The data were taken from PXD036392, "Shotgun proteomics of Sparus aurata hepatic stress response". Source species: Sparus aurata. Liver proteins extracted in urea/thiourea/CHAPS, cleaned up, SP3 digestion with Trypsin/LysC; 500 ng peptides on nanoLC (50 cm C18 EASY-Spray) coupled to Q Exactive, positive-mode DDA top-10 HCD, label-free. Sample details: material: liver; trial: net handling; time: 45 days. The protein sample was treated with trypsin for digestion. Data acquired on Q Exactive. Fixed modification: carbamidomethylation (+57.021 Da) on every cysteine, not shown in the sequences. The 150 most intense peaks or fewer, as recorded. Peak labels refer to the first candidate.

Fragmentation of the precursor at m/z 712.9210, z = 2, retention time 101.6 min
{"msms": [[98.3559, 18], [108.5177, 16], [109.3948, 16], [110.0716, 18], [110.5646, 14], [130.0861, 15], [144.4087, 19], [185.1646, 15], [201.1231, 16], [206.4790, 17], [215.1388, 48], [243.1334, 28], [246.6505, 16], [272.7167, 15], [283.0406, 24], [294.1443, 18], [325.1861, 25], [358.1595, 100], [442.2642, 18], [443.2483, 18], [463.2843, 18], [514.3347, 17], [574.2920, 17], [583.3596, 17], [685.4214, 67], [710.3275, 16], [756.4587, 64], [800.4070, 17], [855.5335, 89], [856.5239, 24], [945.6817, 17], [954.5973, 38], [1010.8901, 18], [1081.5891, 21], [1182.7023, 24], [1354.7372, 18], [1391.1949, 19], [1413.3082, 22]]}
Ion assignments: 685.4214 y7 | 756.4587 y8 | 855.5335 y9 | 954.5973 y10 | 1182.7023 y12 | 243.1334 b2 | 358.1595 b3 | 130.0861 y1-17 | 215.1388 a2 | 201.1231 int(VT) | 325.1861 int(PAGV)
Likeliest peptide: LEDLVVAPAGVTLK (90%)
Modified residues: none
Elemental formula: C65H113N15O20
Share of listed intensity explained: 52%
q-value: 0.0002
Protein: Inosine-5'-monophosphate dehydrogenase (IMPDH2, A0A671YWZ2)
Residues: 223-236